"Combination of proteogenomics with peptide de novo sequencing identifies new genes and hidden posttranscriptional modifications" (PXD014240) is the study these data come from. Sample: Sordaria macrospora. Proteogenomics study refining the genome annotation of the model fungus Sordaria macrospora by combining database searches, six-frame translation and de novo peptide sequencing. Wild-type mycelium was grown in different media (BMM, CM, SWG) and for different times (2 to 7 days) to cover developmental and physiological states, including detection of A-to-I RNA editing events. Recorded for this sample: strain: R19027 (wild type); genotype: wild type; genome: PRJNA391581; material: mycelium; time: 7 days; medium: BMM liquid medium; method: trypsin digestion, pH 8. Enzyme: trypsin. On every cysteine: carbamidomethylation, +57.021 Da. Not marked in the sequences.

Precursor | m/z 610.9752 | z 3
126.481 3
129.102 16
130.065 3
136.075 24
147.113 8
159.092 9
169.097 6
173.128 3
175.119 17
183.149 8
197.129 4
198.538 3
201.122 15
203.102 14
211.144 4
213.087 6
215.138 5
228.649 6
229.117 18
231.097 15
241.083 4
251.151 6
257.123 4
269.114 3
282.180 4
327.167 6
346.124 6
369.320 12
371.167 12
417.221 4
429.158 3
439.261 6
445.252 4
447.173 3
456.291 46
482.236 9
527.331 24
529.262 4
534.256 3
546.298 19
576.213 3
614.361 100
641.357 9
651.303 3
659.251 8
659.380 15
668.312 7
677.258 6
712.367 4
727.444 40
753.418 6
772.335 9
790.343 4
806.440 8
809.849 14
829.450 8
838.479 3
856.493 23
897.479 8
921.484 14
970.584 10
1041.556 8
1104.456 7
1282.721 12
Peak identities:
| m/z | ion |
|---|---|
| 169.097 | internal AP |
| 173.128 | internal LS-CO |
| 175.119 | y1 |
| 197.129 | internal TL-H2O |
| 201.122 | internal LS |
| 203.102 | a2 |
| 213.087 | b2-H2O |
| 215.138 | internal TL |
| 228.649 | y4++ |
| 231.097 | b2 |
| 282.180 | internal PAI |
| 327.167 | internal SAPA |
| 346.124 | internal ESE |
| 429.158 | b4-H2O |
| 439.261 | y4-NH3 |
| 447.173 | b4 |
| 456.291 | y4 |
| 527.331 | y5 |
| 576.213 | b5 |
| 614.361 | y6 |
| 659.251 | b6-H2O |
| 677.258 | b6 |
| 727.444 | y7 |
| 772.335 | b7-H2O |
| 790.343 | b7 |
| 838.479 | y8-H2O |
| 856.493 | y8 |
| 1041.556 | y10 |
| 1104.456 | b10 |
Interpretation: TESEETLGQELSAPAIR (confident, 99%)
Mods: none; Precursor error: +1.7 ppm; Explained intensity: 58%; Bonds covered: 11 of 16; Taxon: Sordaria macrospora; Measured neutral mass: 1829.904 Da